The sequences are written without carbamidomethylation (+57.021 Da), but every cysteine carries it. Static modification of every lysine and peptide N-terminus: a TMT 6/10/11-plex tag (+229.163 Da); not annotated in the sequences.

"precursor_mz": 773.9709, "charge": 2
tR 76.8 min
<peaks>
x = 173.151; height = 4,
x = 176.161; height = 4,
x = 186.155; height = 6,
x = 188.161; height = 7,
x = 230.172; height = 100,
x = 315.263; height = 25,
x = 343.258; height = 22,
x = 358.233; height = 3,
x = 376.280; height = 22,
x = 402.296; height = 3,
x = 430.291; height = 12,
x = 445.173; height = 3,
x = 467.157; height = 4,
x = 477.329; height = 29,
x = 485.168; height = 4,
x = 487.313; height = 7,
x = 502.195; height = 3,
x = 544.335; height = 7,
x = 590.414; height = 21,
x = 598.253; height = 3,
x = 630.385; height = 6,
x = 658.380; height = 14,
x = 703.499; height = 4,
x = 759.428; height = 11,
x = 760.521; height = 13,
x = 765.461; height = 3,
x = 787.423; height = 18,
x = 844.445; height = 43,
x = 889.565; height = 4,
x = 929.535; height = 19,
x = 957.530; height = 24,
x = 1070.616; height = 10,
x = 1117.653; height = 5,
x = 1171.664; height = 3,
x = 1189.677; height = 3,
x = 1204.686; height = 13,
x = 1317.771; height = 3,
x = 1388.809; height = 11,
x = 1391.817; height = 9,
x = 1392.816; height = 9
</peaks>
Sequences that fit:
1. ISGGNEGIITK (99%)
Precursor error: +9.1 ppm | Share of listed intensity explained: 85% | Backbone bonds with an ion: 10 of 10 | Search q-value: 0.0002 | Organism: Desulfitobacterium hafniense | Measured neutral mass: 1545.927 Da | Order taken from the database: none
Marked peaks:
230.172 tag ion
315.263 a1
343.258 b1
376.280 y1
402.296 a2
430.291 b2
477.329 y2
487.313 b3
544.335 b4
590.414 y3
630.385 a5
658.380 b5
703.499 y4
759.428 a6
760.521 y5
765.461 parent-NH3^2
787.423 b6
844.445 b7
889.565 y6
929.535 a8
957.530 b8
1070.616 b9
1117.653 y9
1171.664 b10
1204.686 y10

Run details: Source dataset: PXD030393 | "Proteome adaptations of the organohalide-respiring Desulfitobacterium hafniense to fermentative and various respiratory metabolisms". Sample origin: Desulfitobacterium hafniense DCB-2. Conditions of this sample: strain: DCB-2; material: cells; extract: OFF-Gel peptide fraction; fraction: 07. Peptides were produced with trypsin as the protease. Precursors were fragmented using HCD; instrument: Orbitrap Fusion Lumos.